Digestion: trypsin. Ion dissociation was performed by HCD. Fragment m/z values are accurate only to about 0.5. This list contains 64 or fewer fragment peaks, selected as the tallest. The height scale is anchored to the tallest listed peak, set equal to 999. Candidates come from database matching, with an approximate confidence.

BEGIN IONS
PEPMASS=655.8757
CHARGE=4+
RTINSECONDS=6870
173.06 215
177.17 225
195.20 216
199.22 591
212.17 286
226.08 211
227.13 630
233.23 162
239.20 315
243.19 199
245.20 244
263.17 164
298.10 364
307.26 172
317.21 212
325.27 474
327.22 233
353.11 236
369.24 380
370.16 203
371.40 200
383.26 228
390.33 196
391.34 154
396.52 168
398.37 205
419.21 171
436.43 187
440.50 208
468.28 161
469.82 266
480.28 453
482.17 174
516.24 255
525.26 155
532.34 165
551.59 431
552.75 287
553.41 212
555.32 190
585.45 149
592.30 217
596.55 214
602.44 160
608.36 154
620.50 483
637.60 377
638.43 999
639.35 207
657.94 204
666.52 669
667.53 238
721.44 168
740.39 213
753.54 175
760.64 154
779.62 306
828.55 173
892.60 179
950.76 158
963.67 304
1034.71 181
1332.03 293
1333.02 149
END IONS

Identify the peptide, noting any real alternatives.
LLPQVSLITPNLPEAAALLDAPHAR 99%

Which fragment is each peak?
383.26 is y3 +HAR; 480.28 is y4 +P; 666.52 is y6 +DA; 779.62 is y7 +L; 390.33 is y7 2+; 892.60 is y8 +L; 963.67 is y9 +A; 1034.71 is y10 +A; 1332.03 is y13 +PEA; 828.55 is y16 2+ +PNL; 227.13 is b2 +LL; 638.43 is b6; 620.50 is b6-H2O; 199.22 is a2; 551.59 is y5 or b5; 639.35 is b6 M+1; 667.53 is y6 M+1; 1333.02 is y13 M+1

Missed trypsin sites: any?
Count: 0.

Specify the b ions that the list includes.
b2 and b6.

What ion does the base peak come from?
The ion b6 accounts for m/z 638.43: the first 6 residues (LLPQVS), charge 1+.

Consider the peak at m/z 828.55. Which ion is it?
The ion y16 2+ accounts for m/z 828.55: the last 16 residues (PNLPEAAALLDAPHAR), charge 2+.